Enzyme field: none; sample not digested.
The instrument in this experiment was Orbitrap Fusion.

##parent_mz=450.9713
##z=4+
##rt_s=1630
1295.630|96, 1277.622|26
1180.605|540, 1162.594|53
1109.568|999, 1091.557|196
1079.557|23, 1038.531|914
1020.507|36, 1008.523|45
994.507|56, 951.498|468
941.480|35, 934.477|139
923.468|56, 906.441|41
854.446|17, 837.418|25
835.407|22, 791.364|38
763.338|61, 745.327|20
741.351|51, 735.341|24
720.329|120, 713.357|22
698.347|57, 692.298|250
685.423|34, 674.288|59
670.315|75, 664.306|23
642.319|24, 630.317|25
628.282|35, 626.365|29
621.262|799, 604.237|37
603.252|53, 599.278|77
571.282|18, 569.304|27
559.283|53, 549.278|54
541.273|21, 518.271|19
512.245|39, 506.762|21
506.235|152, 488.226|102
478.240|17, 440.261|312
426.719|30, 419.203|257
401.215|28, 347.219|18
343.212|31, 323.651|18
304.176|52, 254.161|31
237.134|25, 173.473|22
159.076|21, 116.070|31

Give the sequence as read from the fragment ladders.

Precursor: m/z 450.9713; charge: 4+; neutral mass: 1799.856 Da.

The y-ion series, read from the C-terminus, with a start of 19.018 (water plus a proton):
y1 116.070: +97.052 = P
y3 343.212: +227.142 = a gap, perhaps A + R, or L/I + N, or Q + V
y4 440.261: +97.049 = P
y5 569.304: +129.043 = E
y6 698.347: +129.043 = E
y7 854.446: +156.099 = R
y8 951.498: +97.052 = P
y9 1038.531: +87.033 = S
y10 1109.568: +71.037 = A
y11 1180.605: +71.037 = A
y12 1295.630: +115.025 = D
What remains between the final y ion and the whole peptide (MH+)? 505.23 = unidentified residues

b ions in order from the N-terminus, measured from a proton (1.007):
b2 304.176: +303.169 = a gap, perhaps F + R
b3 419.203: +115.027 = D
b4 506.235: +87.032 = S
b5 621.262: +115.027 = D
b6 692.298: +71.036 = A
b7 763.338: +71.040 = A

Putting the steps together: (303.169 Da)DSDAASPREEP(227.142 Da)P. This is not a full sequence.

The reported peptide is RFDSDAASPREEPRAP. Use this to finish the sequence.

RF accounts for the 303.169 gap (calc. 303.170).
RA accounts for the 227.142 gap (calc. 227.138).
The peptide's calculated mass is 1799.855 Da.

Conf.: very high, 99%
Explained peaks:
y1: 116.070
internal AS: 159.076
internal PR: 254.161
b2: 304.176
y3: 343.212
b3: 419.203
y4: 440.261
a4: 478.240
b4-18: 488.226
b4: 506.235
internal PREE: 512.245
y5: 569.304
b5-18: 603.252
b5-17: 604.237
b5: 621.262
a6: 664.306
b6-18: 674.288
b6: 692.298
y6: 698.347
a7: 735.341
b7-18: 745.327
b7: 763.338
y7-17: 837.418
y7: 854.446
y8-17: 934.477
y8: 951.498
y9: 1038.531
y10-18: 1091.557
y10: 1109.568
y11-18: 1162.594
y11: 1180.605
y12-18: 1277.622
y12: 1295.630